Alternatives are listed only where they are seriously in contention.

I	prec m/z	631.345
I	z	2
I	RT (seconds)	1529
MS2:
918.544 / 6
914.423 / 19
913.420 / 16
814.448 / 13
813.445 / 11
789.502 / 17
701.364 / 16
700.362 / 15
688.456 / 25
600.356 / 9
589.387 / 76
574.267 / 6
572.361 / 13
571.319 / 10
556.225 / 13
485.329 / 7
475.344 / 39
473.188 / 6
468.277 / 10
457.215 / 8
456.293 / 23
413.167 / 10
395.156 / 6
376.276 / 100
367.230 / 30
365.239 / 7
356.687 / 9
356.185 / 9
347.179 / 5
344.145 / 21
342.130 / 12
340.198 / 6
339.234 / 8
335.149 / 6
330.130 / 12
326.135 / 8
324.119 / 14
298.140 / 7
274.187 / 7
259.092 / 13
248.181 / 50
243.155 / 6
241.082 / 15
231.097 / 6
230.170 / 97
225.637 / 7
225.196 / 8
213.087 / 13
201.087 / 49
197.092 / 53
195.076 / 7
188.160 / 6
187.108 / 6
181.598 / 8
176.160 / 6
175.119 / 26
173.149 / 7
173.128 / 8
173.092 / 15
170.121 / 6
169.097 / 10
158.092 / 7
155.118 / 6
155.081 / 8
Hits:
#1 (ac)-TAEETVNVK(tmt) - 99%
Mods: acetylation on the N-terminus and a TMT 6/10/11-plex tag on K9
Molecular formula: C51[13C]4H93N12[15N]O20
Intensity explained: 46%
Protein match: WD repeat domain 47 (Wdr47, G3V9M3)
Residues: 2-10
Species: Rattus norvegicus
Assignments:
376.276: y1
230.170: whole tag
589.387: y3
197.092: b2-H2O
475.344: y2
688.456: y4
344.145: b3
789.502: y5
572.361: y3-NH3
556.225: b5-H2O
330.130: int AEE
326.135: b3-H2O
473.188: b4
918.544: y6
187.108: a2

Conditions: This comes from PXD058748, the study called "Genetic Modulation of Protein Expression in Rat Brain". Origin (species): Rattus norvegicus. Experimental condition: material: whole brain. Digestion was done with trypsin. Acquisition: HCD on Orbitrap Fusion.